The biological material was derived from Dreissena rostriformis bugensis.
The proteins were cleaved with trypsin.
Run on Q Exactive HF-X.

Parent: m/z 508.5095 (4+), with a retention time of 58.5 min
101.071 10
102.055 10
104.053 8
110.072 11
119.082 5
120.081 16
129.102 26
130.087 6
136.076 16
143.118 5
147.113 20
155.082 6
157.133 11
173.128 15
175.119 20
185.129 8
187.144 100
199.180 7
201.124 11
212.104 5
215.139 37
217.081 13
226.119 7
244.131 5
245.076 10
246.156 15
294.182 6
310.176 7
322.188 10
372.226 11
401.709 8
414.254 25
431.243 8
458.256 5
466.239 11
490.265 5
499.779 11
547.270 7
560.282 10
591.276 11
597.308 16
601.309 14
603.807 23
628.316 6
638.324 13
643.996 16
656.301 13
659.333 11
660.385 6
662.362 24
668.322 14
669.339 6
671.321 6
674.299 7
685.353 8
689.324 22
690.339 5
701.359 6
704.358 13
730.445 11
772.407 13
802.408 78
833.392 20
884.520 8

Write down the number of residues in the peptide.
Length: 16 residues.

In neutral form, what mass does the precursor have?
It is 2030.009 Da, since (m/z − 1.00728) × 4 gives that value.

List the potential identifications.
TQRPNVELC[Carbamidomethyl]RDPVQYR
ID confidence: 0.99
Alternative assignments: none

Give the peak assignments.
ion	m/z
y5	662.362
y9^2+	603.807
y1	175.119
y15^3+	643.996
imm(Y)	136.076
b5	597.308
y10^2+	668.322
y14^3+	601.309
y3	466.239
imm(E)	102.055
imm(Q)	101.071
y8^2+	547.270
b2-H2O	212.104

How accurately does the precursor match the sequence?
Taking 508.5102 as the calculated m/z, the error equals -1.3 ppm.